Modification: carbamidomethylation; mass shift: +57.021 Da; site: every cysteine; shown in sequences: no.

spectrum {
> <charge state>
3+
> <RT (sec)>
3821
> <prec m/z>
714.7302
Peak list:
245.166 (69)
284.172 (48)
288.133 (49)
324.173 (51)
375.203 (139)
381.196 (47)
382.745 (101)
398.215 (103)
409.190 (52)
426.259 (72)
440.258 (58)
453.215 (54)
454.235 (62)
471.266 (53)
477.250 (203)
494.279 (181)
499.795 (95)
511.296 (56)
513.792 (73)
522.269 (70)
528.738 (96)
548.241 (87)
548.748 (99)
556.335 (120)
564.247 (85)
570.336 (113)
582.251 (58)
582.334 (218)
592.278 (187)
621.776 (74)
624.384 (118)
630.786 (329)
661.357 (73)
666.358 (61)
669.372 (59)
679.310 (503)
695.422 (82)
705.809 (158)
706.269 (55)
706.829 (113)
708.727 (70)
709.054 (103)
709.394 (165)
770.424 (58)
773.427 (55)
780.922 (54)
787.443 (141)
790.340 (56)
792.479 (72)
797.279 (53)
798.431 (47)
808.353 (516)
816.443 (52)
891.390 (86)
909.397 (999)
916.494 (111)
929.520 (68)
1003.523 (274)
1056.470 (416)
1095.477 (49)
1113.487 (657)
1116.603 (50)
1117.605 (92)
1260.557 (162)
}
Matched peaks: -
Peptide: no confident match
Measured neutral mass: 2141.169 Da

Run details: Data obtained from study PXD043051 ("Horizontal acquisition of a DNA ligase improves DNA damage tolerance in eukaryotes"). The sample is from Adineta vaga. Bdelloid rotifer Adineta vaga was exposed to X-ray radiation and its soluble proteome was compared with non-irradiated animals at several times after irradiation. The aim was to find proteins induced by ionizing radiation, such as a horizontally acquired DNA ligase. Recorded for this sample: material: whole animal soluble protein extract. The proteins were cleaved with trypsin. Source instrument: timsTOF Pro.